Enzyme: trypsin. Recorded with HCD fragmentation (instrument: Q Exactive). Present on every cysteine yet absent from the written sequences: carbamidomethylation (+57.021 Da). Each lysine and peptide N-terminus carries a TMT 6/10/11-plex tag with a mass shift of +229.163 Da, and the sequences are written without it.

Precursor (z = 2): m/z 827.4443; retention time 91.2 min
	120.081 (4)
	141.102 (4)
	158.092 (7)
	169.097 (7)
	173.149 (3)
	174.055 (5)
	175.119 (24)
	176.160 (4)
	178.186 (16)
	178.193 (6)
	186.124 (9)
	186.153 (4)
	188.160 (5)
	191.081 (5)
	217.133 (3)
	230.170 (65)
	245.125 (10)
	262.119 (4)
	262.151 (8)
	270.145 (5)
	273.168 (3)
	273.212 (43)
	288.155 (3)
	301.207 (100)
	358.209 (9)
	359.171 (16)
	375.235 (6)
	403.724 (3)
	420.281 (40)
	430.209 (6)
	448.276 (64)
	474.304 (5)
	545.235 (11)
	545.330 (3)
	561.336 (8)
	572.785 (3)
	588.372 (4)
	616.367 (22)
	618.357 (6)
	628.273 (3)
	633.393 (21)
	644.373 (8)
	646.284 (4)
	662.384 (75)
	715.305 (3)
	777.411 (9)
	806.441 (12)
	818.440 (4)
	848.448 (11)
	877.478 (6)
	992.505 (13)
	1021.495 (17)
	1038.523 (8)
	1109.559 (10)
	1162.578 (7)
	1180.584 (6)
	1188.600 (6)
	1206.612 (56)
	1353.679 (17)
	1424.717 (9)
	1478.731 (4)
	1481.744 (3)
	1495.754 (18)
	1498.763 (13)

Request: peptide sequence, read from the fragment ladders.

At charge 2+, a precursor m/z of 827.4443 gives a neutral mass of 1652.874 Da.

y series read C-terminus first; origin at water plus a proton (19.018):
y1 175.119: +156.101 = R
y2 262.151: +87.032 = S
y3 375.235: +113.084 = L/I
y4 474.304: +99.069 = V
y5 561.336: +87.032 = S
y6 662.384: +101.048 = T
y7 777.411: +115.027 = D
y8 848.448: +71.037 = A
y9 1038.523: +190.075 = W(+3.99)
y10 1109.559: +71.036 = A
y11 1206.612: +97.053 = P
y12 1353.679: +147.067 = F
Remainder from the last y ion to MH+: 300.20 = A with the terminal +229.16

The b ladder begins at 1.007 (a proton) and is read from the N-terminus:
b1 301.207: +300.200 = A with the terminal +229.16
b2 448.276: +147.069 = F
b3 545.330: +97.054 = P
b4 616.367: +71.037 = A
b5 806.441: +190.074 = W(+3.99)
b6 877.478: +71.037 = A
b7 992.505: +115.027 = D
b9 1180.584: +188.079 = a gap that fits G + M, or S + T (order open)

Match: AFPAW[Trp->Kynurenin]ADTSVLSR, calculated mass 1652.873 Da. Telling L from I takes more than these masses.

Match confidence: 90%
Ion assignments: 175.119 is y_1; 262.151 is y_2; 375.235 is y_3; 474.304 is y_4; 561.336 is y_5; 662.384 is y_6; 777.411 is y_7; 848.448 is y_8; 1038.523 is y_9; 1109.559 is y_10; 1206.612 is y_11; 1353.679 is y_12; 301.207 is b_1; 448.276 is b_2; 545.330 is b_3; 616.367 is b_4; 806.441 is b_5; 877.478 is b_6; 992.505 is b_7; 1180.584 is b_9; 158.092 is y_1-NH3; 245.125 is y_2-NH3; 358.209 is y_3-NH3; 644.373 is y_6-H2O; 1021.495 is y_9-NH3; 1188.600 is y_11-H2O; 1162.578 is b_9-H2O; 273.212 is a_1; 420.281 is a_2; 588.372 is a_4; 818.440 is precursor-H2O 2+; 141.102 is internal PA-CO; 169.097 is internal PA; 262.119 is internal AW[Trp->Kynurenin]; 270.145 is internal TSV-H2O; 288.155 is internal TSV; 359.171 is internal PAW[Trp->Kynurenin]; 430.209 is internal PAW[Trp->Kynurenin]A; 545.235 is internal PAW[Trp->Kynurenin]AD; 646.284 is internal PAW[Trp->Kynurenin]ADT; 120.081 is imm. F; 230.170 is tag ion